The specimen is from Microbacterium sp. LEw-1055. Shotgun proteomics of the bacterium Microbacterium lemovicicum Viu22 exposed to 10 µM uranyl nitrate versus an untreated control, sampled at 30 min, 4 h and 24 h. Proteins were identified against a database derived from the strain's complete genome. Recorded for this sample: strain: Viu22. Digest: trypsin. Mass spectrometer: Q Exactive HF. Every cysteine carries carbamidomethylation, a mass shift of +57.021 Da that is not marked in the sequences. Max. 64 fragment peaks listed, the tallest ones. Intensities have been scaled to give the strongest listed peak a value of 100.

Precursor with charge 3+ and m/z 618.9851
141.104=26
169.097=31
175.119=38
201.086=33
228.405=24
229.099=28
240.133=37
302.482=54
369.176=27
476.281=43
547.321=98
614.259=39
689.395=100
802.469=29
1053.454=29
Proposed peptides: {"VGGGDPMPAAEALAAASLTR": 0.90}
PTMs: none; Molecular formula: C78H131N23O27S; Calculated monoisotopic mass: 1853.9305 Da; Precursor mass error: +1.6 ppm; Bond coverage: 6 of 19; Precursor neutral mass: 1853.933 Da
Matched peaks:
| m/z | ion |
|---|---|
| 689.40 | y7 |
| 547.32 | y5 |
| 476.28 | y4 |
| 614.26 | b7 |
| 175.12 | y1 |
| 240.13 | internal-PAA |
| 201.09 | internal-AE |
| 169.10 | internal-PA |
| 1053.45 | b12 |
| 802.47 | y8 |
| 229.10 | internal-PM |
| 369.18 | internal-PAAE |
| 141.10 | internal-PA-28 |